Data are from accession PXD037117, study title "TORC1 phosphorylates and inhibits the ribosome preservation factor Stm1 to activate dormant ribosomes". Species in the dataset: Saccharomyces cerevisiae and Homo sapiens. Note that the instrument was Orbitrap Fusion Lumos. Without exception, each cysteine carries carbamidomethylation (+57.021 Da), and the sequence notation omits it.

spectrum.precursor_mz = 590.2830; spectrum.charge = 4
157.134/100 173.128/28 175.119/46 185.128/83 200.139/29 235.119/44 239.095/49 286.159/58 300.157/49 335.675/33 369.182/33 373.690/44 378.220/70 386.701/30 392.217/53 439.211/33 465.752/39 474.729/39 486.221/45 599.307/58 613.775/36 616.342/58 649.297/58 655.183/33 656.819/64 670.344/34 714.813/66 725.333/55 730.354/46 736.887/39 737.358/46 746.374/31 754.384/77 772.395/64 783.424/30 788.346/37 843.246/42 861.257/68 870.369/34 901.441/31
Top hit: LAPHHNIFMANLESS[Phospho]PTKDR (85%); else LAPHHNIFMANLES[Phospho]SPTKDR (15%)
Modified residues: phosphorylation on S15
Monoisotopic mass: 2357.0988 Da
Stretches of unproven order: L1-A2, P3-N6, N11-E13, S14-S15, P16-D19
Fragment matches (best match):
157.13	a2
175.12	y1
185.13	b2
235.12	internal-PH
335.68	b6²⁺
386.70	y7-H3PO4²⁺
392.22	b7²⁺
465.75	b8²⁺
486.22	internal-PHHN
599.31	internal-PHHNI
613.78	y10²⁺
616.34	y5
649.30	y11²⁺
670.34	b6
714.81	y12²⁺
725.33	y18³⁺
746.37	internal-PHHNIF
772.40	y7-H3PO4
783.42	b7
788.35	y13²⁺
870.37	y7
901.44	y8-H3PO4